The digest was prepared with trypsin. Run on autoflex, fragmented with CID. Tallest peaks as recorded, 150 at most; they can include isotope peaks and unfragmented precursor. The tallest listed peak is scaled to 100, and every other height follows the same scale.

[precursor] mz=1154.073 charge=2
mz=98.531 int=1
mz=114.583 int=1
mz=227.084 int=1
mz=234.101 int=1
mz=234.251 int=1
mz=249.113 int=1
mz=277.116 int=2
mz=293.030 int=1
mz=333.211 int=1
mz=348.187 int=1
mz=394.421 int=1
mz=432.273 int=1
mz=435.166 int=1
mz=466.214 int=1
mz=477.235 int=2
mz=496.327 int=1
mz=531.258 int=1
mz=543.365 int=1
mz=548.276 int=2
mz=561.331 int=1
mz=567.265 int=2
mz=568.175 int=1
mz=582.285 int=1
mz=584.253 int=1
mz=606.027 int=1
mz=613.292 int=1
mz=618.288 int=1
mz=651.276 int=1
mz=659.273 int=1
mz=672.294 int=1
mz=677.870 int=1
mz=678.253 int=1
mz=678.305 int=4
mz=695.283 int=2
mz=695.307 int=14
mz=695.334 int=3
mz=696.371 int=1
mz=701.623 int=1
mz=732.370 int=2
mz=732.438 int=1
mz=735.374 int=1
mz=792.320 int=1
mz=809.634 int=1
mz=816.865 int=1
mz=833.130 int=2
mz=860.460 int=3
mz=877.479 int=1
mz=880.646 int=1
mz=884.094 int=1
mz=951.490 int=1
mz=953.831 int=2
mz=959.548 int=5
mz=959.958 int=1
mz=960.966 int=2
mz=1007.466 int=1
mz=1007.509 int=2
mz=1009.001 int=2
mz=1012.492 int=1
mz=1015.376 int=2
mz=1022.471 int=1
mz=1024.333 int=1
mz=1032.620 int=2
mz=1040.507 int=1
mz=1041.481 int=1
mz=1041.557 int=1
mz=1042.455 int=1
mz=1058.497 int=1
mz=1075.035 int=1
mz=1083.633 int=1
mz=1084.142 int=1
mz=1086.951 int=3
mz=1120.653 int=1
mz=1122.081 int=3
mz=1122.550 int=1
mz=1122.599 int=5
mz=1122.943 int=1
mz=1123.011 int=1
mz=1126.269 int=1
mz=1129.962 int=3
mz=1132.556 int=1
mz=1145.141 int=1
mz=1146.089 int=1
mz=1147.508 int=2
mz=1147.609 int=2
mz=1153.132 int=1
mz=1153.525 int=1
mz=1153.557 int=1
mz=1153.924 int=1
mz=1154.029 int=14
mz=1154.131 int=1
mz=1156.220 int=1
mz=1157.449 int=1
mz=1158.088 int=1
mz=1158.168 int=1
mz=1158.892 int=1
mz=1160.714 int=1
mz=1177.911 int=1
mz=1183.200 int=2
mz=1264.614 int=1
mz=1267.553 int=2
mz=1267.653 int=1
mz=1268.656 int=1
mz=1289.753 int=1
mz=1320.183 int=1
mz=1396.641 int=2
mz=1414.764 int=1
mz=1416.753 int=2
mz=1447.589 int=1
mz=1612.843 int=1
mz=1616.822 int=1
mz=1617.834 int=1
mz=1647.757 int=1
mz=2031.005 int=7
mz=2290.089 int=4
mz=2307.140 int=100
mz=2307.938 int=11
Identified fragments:
ion	m/z
y3 +VSK	333.211
y4 +V	432.273
y5 +E	561.331
y8 +QNG	860.460
y9 +F	1007.509
y11 +LF	1267.653
y14 +PTF	1612.843
y18	2031.005
b2 +FE	277.116
b4 +IS	477.235
b5 +A	548.276
b6 +M(+15.99)	695.307
b9-H2O	1022.471
prec	2307.140
Proposed sequence: FEISAM(+15.99)PTFLFFQNGEVVSK 0.90
Calculated monoisotopic mass: 2306.1293 Da; Explained intensity: 49%; Cleavages seen: 10 of 19; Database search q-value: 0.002; Measured neutral mass: 2306.131 Da; Order not fixed by the main ion series: F1-E2, I3-S4, P7-F9, L10-F11, Q13-G15, V18-K20